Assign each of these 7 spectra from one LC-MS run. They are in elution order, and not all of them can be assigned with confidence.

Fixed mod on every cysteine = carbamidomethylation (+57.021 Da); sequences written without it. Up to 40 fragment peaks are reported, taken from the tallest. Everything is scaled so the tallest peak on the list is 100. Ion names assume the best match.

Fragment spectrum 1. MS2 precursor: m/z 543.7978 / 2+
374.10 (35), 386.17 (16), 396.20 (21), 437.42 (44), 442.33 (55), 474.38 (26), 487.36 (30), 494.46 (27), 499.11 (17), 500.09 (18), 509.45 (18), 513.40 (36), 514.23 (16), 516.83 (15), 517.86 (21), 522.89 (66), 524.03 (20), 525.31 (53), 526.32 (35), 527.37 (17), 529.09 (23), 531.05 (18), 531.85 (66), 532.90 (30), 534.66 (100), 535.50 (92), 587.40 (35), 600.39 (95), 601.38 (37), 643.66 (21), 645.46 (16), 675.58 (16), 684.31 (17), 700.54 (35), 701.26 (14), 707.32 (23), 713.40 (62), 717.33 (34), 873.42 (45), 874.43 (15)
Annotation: b_3 (374.10), y_8²⁺ (437.42), y_4 (442.33), b_4 (487.36), y_9²⁺ (494.46), y_5 (513.40), y_5 M+1 (514.23), parent-H2O²⁺ (534.66), y_6 (600.39), y_6 M+1 (601.38), b_6 (645.46), b_7-H2O (684.31), y_7 (713.40), y_8 (873.42), y_8 M+1 (874.43)
Candidates:
#1 VNCISAGPIR | 99%
Modifications: only the fixed ones | Chemical formula: C45H79N15O14S | Error: +14.6 ppm | Bond coverage: 6 of 9 | Order not fixed by the main ion series: G7-R10

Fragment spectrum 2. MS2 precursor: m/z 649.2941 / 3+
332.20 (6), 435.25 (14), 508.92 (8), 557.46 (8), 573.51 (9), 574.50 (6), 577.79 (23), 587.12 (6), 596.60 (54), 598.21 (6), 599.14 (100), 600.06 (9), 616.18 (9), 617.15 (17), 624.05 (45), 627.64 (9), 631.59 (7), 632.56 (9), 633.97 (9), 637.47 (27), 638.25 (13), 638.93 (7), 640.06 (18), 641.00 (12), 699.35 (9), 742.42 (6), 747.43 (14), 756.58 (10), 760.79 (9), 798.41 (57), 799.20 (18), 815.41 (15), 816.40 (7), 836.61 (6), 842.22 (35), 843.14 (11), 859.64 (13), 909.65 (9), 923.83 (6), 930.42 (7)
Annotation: y_3 (435.25), b_9²⁺ (508.92), b_10-H2O²⁺ (557.46), y_4 (598.21), y_10²⁺ (624.05), b_11-H2O²⁺ or y_5-H2O (637.47), b_6 (699.35), y_12²⁺ or b_13-H2O²⁺ (747.43), b_13²⁺ (756.58), y_6 (815.41), y_6 M+1 (816.40), b_14²⁺ (836.61), y_7 (930.42)
Candidates:
#1 THITVFTDTDCGYCQK | 99%
Modifications: only the fixed ones | Chemical formula: C82H124N22O29S2 | Error: +13.3 ppm | Bond coverage: 6 of 15 | Order not fixed by the main ion series: T1-F6, T7-T9, C11-G12, Q15-K16

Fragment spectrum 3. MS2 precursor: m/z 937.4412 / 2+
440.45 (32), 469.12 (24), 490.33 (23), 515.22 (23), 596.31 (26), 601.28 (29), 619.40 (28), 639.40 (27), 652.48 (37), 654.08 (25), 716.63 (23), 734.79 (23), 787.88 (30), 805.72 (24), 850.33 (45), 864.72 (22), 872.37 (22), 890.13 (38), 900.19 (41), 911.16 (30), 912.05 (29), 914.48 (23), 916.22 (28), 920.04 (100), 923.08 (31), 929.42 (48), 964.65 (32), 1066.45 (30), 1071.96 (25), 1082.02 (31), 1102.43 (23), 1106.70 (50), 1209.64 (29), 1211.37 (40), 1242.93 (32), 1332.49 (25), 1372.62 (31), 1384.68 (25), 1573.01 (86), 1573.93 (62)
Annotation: y_4 (490.33), y_6-NH3 (601.28), y_10 (964.65), y_13 (1209.64), y_14 (1372.62), b_15 (1384.68), y_16 (1573.01), y_16 M+1 (1573.93)
Candidates:
#1 VAMISYSTGDSGSGAEVDK | 90%
Modifications: none | Chemical formula: C77H124N20O32S | Error: +14.3 ppm | Bond coverage: 5 of 18 | Order not fixed by the main ion series: V1-M3, I4-S5, S7-G9, D10-A15, E16-K19

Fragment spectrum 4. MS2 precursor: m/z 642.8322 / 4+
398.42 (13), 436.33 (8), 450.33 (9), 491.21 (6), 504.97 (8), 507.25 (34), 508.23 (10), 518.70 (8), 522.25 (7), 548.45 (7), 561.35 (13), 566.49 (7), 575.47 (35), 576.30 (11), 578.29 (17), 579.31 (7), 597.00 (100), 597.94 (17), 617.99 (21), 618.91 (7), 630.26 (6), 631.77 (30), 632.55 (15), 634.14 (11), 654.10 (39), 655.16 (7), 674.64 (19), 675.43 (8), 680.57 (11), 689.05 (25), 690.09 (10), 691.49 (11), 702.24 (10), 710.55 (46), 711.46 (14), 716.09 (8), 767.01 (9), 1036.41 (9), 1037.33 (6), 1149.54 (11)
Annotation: y_11³⁺ (436.33), b_9²⁺ (518.70), y_9²⁺ (548.45), b_10²⁺ (575.47), y_10²⁺ (597.00), b_11²⁺ (631.77), y_11²⁺ (654.10), b_12²⁺ (689.05), y_6 (702.24), y_12²⁺ (710.55), y_13²⁺ (767.01), b_9 (1036.41), b_9 M+1 (1037.33), b_10 (1149.54)
Candidates:
#1 VGYHEETGYLLNPTYEQLKASR | 90%
Modifications: none | Chemical formula: C115H174N30O37 | Error: +13.3 ppm | Bond coverage: 6 of 21 | Order not fixed by the main ion series: V1-Y9, T14-E16, Q17-R22

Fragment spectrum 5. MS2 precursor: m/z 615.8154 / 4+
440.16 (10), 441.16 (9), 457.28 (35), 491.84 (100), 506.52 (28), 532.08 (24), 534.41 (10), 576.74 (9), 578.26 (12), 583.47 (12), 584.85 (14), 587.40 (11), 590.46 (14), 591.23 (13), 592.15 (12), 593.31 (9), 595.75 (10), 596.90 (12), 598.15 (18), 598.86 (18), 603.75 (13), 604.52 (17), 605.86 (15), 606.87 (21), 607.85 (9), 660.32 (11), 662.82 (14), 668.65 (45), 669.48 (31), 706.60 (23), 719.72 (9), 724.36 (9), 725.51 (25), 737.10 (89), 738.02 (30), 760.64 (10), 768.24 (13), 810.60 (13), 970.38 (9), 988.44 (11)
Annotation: b_5 (457.28), y_12³⁺ (491.84), y_17³⁺ (668.65), y_18³⁺ (706.60), y_12²⁺ (737.10), b_10-H2O (970.38), b_10 (988.44)
Candidates:
#1 SAGQLPTGFEPGELYNSRFHPR | 90%
Modifications: none | Chemical formula: C110H162N32O33 | Error: +13.9 ppm | Bond coverage: 3 of 21 | Order not fixed by the main ion series: S1-Q4, P6-E10, P11-R22

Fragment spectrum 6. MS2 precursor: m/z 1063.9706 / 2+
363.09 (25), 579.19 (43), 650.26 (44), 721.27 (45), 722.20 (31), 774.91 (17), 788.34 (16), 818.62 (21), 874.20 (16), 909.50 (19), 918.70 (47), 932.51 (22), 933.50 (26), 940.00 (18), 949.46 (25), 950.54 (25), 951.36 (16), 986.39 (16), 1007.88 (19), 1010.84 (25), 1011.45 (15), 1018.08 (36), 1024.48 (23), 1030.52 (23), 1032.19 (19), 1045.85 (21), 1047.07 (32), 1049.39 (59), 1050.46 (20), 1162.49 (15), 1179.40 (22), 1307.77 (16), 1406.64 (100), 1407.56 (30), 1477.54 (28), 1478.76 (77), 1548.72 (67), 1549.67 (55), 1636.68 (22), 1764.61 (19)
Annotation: y_4 (363.09), y_6 (579.19), y_7 (650.26), y_8 (721.27), b_9-H2O (932.51), b_9-NH3 (933.50), y_10 (949.46), b_9 (950.54), b_9 M+1 (951.36), b_10 (1049.39), b_10 M+1 (1050.46), b_12 (1307.77), b_13 (1406.64), b_13 M+1 (1407.56), b_14 (1477.54), b_15 (1548.72), b_15 M+1 (1549.67), b_17 (1764.61)
Candidates:
#1 QNASTGDEFVEEVAASEASEG | 90%
Modifications: none | Chemical formula: C86H131N23O40 | Error: +16.1 ppm | Bond coverage: 8 of 20 | Order not fixed by the main ion series: Q1-F9, S16-E17, A18-G21

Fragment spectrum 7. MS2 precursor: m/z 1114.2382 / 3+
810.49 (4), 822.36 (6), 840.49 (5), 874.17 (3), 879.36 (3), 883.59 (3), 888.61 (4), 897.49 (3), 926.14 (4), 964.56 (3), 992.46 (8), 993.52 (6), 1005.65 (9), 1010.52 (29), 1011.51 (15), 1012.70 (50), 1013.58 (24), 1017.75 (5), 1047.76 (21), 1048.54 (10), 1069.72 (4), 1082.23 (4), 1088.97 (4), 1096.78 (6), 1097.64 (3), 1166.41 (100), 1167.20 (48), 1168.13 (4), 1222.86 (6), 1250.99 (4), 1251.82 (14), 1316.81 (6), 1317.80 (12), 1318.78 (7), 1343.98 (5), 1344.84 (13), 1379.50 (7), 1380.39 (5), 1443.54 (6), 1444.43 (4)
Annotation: b_11-H2O (822.36), b_11 (840.49), b_12 (897.49), b_13 (1010.52), b_13 M+1 (1011.51), y_18²⁺ (1012.70), y_32³⁺ (1047.76), y_21²⁺ (1166.41), y_22²⁺ (1222.86), b_16 (1317.80), b_16 M+1 (1318.78), y_26²⁺ (1343.98), y_29²⁺ (1443.54)
Candidates:
#1 EAPASGAAGGAGIPPIPPVDFAKYGEVEEVAMSR | 60%
#2 none of these | 40%

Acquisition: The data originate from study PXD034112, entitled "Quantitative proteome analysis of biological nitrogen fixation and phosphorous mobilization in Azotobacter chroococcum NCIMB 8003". Label-free quantitative proteomics of the free-living diazotroph Azotobacter chroococcum grown under nitrogen-fixing (diazotrophic) and/or phosphorus-mobilizing conditions. Cells were sampled at matched growth and consumption rates to compare proteome changes between conditions. The dataset was later reanalysed to test how statistical methods affect functional enrichment. Sample conditions: organism: Azotobacter chroococcum; strain: NCIMB 8003; material: cells. Protein digestion was performed with trypsin. For these measurements the instrument was Orbitrap Fusion and fragmentation was done by CID. Fragment masses are of low resolution, good to about 0.5 m/z.